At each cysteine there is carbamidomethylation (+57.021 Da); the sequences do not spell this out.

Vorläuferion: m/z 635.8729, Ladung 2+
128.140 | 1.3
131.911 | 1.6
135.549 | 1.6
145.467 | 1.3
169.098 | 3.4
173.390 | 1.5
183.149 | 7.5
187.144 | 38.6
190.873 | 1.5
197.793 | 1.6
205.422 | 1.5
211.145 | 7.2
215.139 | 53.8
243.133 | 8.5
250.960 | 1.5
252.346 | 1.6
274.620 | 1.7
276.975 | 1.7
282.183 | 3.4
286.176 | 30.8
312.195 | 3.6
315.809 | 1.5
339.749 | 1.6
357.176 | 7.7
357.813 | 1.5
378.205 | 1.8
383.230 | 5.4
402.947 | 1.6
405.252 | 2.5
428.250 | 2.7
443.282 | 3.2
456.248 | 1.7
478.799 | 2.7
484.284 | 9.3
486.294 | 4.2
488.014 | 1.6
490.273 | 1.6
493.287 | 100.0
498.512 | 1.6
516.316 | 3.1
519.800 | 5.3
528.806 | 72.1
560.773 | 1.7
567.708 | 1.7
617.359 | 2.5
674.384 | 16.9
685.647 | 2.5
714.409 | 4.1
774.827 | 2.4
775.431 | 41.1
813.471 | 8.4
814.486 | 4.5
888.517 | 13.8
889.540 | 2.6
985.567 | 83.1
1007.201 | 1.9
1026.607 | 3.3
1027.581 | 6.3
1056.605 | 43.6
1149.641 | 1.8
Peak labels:
- y3, 516.316
- y4, 617.359
- y5, 674.384
- y6, 775.431
- y7, 888.517
- y8, 985.567
- y8^2+, 493.287
- y9, 1056.605
- y9^2+, 528.806
- b2, 215.139
- b3, 286.176
- b4, 383.230
- y8-H2O^2+, 484.284
- y9-H2O^2+, 519.800
- a2, 187.144
- internal-AP, 169.098
- internal-PI-CO, 183.149
- internal-PI, 211.145
- internal-IAP, 282.183
Putative peptide: TIAPITGTIK[+100.0160]R (99%)
Modifications: succinylation on K10
Molecular formula: C56H99N15O18
Theoretical neutral mass: 1269.7293 Da
Precursor mass error: +1.6 ppm
Share of listed intensity explained: 83%
Cleavages seen: 7 of 10
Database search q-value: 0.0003
Measured neutral mass: 1269.731 Da
Residues whose order the peaks leave open: T1-I2, I9-R11

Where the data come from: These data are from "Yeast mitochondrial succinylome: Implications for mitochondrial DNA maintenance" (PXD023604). The sample comes from Saccharomyces cerevisiae. Proteins were subjected to digestion with trypsin. Data were collected with HCD fragmentation on LTQ Orbitrap Elite.